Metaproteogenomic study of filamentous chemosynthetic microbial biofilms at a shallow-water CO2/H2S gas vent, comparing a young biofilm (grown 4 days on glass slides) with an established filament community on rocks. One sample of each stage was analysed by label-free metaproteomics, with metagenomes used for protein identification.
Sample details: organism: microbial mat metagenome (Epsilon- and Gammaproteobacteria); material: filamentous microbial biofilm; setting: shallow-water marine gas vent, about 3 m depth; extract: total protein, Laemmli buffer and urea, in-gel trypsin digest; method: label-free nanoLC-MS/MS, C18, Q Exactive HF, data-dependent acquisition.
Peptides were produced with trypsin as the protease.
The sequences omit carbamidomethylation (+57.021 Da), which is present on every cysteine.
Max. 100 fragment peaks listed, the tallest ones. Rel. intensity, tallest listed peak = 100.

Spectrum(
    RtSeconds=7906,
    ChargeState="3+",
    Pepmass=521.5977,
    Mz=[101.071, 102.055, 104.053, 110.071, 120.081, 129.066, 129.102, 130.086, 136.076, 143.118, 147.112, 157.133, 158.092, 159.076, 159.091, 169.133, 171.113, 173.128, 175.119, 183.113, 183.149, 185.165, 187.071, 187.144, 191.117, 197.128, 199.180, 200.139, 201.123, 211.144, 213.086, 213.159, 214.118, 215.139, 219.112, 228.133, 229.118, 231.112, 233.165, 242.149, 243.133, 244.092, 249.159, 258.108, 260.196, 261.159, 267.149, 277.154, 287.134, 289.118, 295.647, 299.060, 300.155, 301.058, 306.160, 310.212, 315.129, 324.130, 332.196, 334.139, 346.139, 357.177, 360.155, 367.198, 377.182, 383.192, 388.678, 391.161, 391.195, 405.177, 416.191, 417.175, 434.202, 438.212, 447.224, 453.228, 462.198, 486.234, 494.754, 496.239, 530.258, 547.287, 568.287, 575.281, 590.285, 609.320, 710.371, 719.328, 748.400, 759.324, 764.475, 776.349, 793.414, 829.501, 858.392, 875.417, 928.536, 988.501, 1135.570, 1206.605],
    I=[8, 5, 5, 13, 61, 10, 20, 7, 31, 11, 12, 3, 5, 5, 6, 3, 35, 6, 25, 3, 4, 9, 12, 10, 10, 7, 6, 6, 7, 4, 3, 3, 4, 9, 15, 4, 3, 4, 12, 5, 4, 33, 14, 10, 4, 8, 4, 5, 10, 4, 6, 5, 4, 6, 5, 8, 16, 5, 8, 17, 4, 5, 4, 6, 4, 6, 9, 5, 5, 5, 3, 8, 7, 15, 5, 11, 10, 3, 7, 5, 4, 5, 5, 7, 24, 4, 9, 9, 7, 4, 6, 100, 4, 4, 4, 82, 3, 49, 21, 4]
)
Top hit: IGADAFLVGEHFMR
Confidence: near certain, 99%
Matched intensity: 69%
Cleavages seen: 12 of 13
Marked peaks: 175.119 is y1, 306.160 is y2, 453.228 is y3, 590.285 is y4, 295.647 is y4^2+, 719.328 is y5, 776.349 is y6, 388.678 is y6^2+, 875.417 is y7, 438.212 is y7^2+, 988.501 is y8, 494.754 is y8^2+, 1135.570 is y9, 568.287 is y9^2+, 1206.605 is y10, 171.113 is b2, 242.149 is b3, 357.177 is b4, 575.281 is b6, 158.092 is y1-NH3, 287.134 is y4-NH3^2+, 759.324 is y6-NH3, 858.392 is y7-NH3, 143.118 is a2, 547.287 is a6, 101.071 is internal GA-CO, 129.066 is internal GA, 159.076 is internal AD-CO, 185.165 is internal LV-CO, 187.071 is internal AD, 191.117 is internal AF-CO, 213.159 is internal LV, 219.112 is internal AF, 233.165 is internal FL-CO, 244.092 is internal GAD, 258.108 is internal ADA, 261.159 is internal FL, 315.129 is internal GADA, 324.130 is internal GEH, 332.196 is internal AFL, 334.139 is internal DAF, 405.177 is internal ADAF, 447.224 is internal DAFL, 102.055 is Imm-E, 104.053 is Imm-M, 110.071 is Imm-H, 120.081 is Imm-F